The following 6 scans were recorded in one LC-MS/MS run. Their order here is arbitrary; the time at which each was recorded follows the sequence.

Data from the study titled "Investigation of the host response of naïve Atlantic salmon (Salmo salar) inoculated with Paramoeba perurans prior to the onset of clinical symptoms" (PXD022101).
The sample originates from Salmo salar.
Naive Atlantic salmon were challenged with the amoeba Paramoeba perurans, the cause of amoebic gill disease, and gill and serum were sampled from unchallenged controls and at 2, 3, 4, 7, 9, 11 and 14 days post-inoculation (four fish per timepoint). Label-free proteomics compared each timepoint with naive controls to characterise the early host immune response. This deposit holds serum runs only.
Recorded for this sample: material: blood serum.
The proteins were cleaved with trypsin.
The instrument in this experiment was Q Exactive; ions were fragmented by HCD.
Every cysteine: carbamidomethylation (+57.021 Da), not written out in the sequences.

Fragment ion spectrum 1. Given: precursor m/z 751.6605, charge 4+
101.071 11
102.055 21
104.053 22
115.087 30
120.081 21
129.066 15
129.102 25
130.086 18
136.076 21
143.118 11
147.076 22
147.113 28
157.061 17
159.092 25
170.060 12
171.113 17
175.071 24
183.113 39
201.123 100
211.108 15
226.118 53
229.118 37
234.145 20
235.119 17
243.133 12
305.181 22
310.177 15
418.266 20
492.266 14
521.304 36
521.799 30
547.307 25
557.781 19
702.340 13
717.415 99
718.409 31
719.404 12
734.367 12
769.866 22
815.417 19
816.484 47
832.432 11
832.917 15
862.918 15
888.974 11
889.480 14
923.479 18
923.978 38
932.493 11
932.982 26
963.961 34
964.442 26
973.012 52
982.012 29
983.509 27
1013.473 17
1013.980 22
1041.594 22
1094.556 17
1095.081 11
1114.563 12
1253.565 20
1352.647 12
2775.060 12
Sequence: SSEELRIPAMLTTPHLSVPQVGLELASK
Chance of being right: 0.99
Fragment annotation: 147.113 -> y1, 234.145 -> y2, 305.181 -> y3, 418.266 -> y4, 547.307 -> y5, 717.415 -> y7, 816.484 -> y8, 1041.594 -> y10, 521.304 -> y10^2, 175.071 -> b2, 702.340 -> b6, 815.417 -> b7, 983.509 -> b9, 492.266 -> b9^2, 1114.563 -> b10, 557.781 -> b10^2, 832.432 -> b15^2, 888.974 -> b16^2, 932.493 -> b17^2, 982.012 -> b18^2, 1094.556 -> b20^2, 129.102 -> y1-H2O, 130.086 -> y1-NH3, 201.123 -> y4-NH3^2, 157.061 -> b2-H2O, 923.479 -> b17-H2O^2, 923.978 -> b17-NH3^2, 973.012 -> b18-H2O^2, 147.076 -> a2, 143.118 -> int(GL-CO), 171.113 -> int(GL), 226.118 -> int(PQ), 235.119 -> int(PH), 243.133 -> int(EL), 101.071 -> Q immonium, 102.055 -> E immonium, 104.053 -> M immonium, 889.480 -> b16^2 iso1
tR = 50.3 min

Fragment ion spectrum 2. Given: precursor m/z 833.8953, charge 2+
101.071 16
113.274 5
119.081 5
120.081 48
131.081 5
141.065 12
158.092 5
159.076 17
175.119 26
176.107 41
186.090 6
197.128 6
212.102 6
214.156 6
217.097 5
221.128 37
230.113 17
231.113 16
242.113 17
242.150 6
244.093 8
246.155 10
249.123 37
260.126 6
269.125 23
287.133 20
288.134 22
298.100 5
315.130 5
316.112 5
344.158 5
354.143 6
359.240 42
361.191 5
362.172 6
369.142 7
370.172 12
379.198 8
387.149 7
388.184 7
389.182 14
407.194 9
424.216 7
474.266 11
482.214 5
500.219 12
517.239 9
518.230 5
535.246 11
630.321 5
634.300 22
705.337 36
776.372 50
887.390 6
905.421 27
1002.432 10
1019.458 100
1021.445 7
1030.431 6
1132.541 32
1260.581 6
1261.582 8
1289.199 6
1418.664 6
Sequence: FTGTQINEAACDLAR
Chance of being right: 0.99
Fragment annotation: 175.119 -> y1, 246.155 -> y2, 359.240 -> y3, 474.266 -> y4, 634.300 -> y5, 705.337 -> y6, 776.372 -> y7, 905.421 -> y8, 1019.458 -> y9, 1132.541 -> y10, 1418.664 -> y13, 249.123 -> b2, 407.194 -> b4, 535.246 -> b5, 158.092 -> y1-NH3, 1002.432 -> y9-NH3, 231.113 -> b2-H2O, 288.134 -> b3-H2O, 389.182 -> b4-H2O, 517.239 -> b5-H2O, 518.230 -> b5-NH3, 630.321 -> b6-H2O, 221.128 -> a2, 379.198 -> a4, 131.081 -> int(TG-CO), 141.065 -> int(TG-H2O), 159.076 -> int(TG), 212.102 -> int(TQ-H2O), 214.156 -> int(QI-CO), 230.113 -> int(TQ), 242.113 -> int(TGT-H2O), 242.150 -> int(QI), 244.093 -> int(NE), 260.126 -> int(TGT), 269.125 -> int(GTQ-H2O), 287.133 -> int(GTQ), 315.130 -> int(NEA), 388.184 -> int(TGTQ), 101.071 -> Q immonium, 120.081 -> F immonium
tR = 32.4 min

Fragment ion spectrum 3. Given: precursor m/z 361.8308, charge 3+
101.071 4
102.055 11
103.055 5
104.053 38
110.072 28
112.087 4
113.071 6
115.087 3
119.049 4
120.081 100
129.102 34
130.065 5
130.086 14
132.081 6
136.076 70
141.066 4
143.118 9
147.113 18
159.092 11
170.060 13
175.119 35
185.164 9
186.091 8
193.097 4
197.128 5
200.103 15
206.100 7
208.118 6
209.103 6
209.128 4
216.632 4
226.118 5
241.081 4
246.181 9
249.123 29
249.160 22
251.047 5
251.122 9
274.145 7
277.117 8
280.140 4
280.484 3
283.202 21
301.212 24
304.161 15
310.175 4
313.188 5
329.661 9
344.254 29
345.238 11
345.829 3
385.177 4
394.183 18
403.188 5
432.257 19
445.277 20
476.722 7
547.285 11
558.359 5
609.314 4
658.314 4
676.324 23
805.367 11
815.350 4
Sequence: MFEEDKER
Chance of being right: 0.99
Fragment annotation: 175.119 -> y1, 304.161 -> y2, 432.257 -> y3, 216.632 -> y3^2, 547.285 -> y4, 274.145 -> y4^2, 676.324 -> y5, 805.367 -> y6, 403.188 -> y6^2, 476.722 -> y7^2, 208.118 -> y3-NH3^2, 658.314 -> y5-H2O, 329.661 -> y5-H2O^2, 394.183 -> y6-H2O^2, 251.122 -> a2, 102.055 -> E immonium, 104.053 -> M immonium, 112.087 -> R-NH3 immonium, 120.081 -> F immonium
tR = 12.1 min

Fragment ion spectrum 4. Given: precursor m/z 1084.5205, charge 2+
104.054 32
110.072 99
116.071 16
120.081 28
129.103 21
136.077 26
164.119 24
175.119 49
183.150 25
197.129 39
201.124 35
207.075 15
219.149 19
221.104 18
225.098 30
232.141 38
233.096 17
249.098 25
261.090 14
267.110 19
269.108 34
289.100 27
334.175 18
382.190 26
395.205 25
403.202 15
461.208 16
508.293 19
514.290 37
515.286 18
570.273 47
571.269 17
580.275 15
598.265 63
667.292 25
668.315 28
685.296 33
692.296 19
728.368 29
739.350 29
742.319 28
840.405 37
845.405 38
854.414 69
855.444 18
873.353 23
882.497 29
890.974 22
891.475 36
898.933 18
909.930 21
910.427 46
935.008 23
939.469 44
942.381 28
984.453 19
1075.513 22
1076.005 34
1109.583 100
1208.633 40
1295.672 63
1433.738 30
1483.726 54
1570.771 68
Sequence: VTMEHSGMSVGLVTACLYGR
Chance of being right: 0.99
Fragment annotation: 175.119 -> y1, 232.141 -> y2, 395.205 -> y3, 508.293 -> y4, 668.315 -> y5, 739.350 -> y6, 840.405 -> y7, 939.469 -> y8, 1109.583 -> y10, 1208.633 -> y11, 1295.672 -> y12, 1483.726 -> y14, 1570.771 -> y15, 854.414 -> y16^2, 984.453 -> y18^2, 201.124 -> b2, 461.208 -> b4, 598.265 -> b5, 685.296 -> b6, 742.319 -> b7, 873.353 -> b8, 845.405 -> y16-H2O^2, 909.930 -> y17-H2O^2, 910.427 -> y17-NH3^2, 667.292 -> b6-H2O, 942.381 -> b9-H2O, 570.273 -> a5, 1075.513 -> parent-H2O^2, 1076.005 -> parent-NH3^2, 225.098 -> int(HS), 233.096 -> int(TM), 249.098 -> int(EH-H2O), 261.090 -> int(ME), 267.110 -> int(EH), 334.175 -> int(LYG), 104.054 -> M immonium, 110.072 -> H immonium, 136.077 -> Y immonium
tR = 39.6 min

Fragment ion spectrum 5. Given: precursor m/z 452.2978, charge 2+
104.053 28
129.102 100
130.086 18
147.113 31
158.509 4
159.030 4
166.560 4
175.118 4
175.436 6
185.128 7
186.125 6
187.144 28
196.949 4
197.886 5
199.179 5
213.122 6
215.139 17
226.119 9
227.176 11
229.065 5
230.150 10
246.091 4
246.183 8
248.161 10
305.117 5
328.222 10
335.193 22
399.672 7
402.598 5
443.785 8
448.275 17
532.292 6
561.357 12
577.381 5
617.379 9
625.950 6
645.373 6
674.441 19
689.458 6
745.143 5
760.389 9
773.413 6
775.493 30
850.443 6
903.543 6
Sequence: KTIILSTK
Chance of being right: 0.99
Fragment annotation: 147.113 -> y1, 248.161 -> y2, 335.193 -> y3, 448.275 -> y4, 561.357 -> y5, 674.441 -> y6, 775.493 -> y7, 230.150 -> b2, 129.102 -> y1-H2O, 130.086 -> y1-NH3, 213.122 -> b2-NH3, 443.785 -> parent-NH3^2, 328.222 -> int(TII)
tR = 13.8 min

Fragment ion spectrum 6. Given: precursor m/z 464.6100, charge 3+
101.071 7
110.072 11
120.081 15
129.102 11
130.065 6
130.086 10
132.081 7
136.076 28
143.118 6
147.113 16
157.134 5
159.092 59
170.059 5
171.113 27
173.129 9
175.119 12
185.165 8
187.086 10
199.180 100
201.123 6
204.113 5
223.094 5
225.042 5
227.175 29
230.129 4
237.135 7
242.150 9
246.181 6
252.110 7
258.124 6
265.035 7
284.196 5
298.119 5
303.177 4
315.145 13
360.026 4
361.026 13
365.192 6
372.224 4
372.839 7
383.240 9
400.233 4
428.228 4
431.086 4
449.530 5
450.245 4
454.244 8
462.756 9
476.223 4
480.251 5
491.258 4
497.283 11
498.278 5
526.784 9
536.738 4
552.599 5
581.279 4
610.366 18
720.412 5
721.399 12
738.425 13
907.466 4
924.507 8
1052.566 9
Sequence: LLIGAWQLNHVK
Chance of being right: 0.99
Fragment annotation: 147.113 -> y1, 246.181 -> y2, 383.240 -> y3, 497.283 -> y4, 610.366 -> y5, 738.425 -> y6, 924.507 -> y7, 462.756 -> y7^2, 498.278 -> y8^2, 1052.566 -> y9, 526.784 -> y9^2, 227.175 -> b2, 129.102 -> y1-H2O, 130.086 -> y1-NH3, 480.251 -> y4-NH3, 721.399 -> y6-NH3, 454.244 -> y7-NH3^2, 199.180 -> a2, 143.118 -> int(IG-CO), 171.113 -> int(IG), 230.129 -> int(AW-CO), 237.135 -> int(HV), 242.150 -> int(QL), 252.110 -> int(NH), 258.124 -> int(AW), 284.196 -> int(LIG), 315.145 -> int(WQ), 365.192 -> int(LNH), 428.228 -> int(WQL), 101.071 -> Q immonium, 110.072 -> H immonium, 159.092 -> W immonium
tR = 37.1 min